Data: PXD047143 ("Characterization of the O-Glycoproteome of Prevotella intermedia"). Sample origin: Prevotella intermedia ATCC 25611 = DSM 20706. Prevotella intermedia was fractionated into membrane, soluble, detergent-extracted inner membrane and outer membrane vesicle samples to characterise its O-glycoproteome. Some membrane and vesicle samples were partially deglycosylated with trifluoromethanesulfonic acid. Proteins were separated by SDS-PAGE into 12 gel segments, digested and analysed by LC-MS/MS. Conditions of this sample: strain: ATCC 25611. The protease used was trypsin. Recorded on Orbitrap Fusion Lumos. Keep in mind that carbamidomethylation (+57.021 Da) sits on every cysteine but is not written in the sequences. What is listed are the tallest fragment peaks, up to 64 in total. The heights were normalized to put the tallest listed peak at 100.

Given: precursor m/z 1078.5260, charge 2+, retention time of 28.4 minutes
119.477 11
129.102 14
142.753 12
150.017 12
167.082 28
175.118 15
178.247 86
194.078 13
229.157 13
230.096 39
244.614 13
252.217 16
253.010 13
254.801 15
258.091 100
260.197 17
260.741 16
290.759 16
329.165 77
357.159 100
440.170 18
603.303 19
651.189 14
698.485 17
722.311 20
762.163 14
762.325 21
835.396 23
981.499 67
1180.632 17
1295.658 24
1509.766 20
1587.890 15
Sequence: (+26.02)-CAVYQNVDAKPHTDAAEIK
Confidence in the match: low, 40%
Runners-up: something else (low, 60%)
Neutral mass: 2155.037 Da
Annotation:
119.477 11 unknown
129.102 14 y1-18
142.753 12 unknown
150.017 12 unknown
167.082 28 unknown
175.118 15 unknown
178.247 86 unknown
194.078 13 unknown
229.157 13 unknown
230.096 39 a2
244.614 13 unknown
252.217 16 unknown
253.010 13 unknown
254.801 15 unknown
258.091 100 b2
260.197 17 y2
260.741 16 unknown
290.759 16 unknown
329.165 77 a3
357.159 100 b3
440.170 18 unknown
603.303 19 unknown
651.189 14 unknown
698.485 17 unknown
722.311 20 unknown
762.163 14 unknown
762.325 21 b6
835.396 23 unknown
981.499 67 y9
1180.632 17 y11
1295.658 24 y12
1509.766 20 unknown
1587.890 15 unknown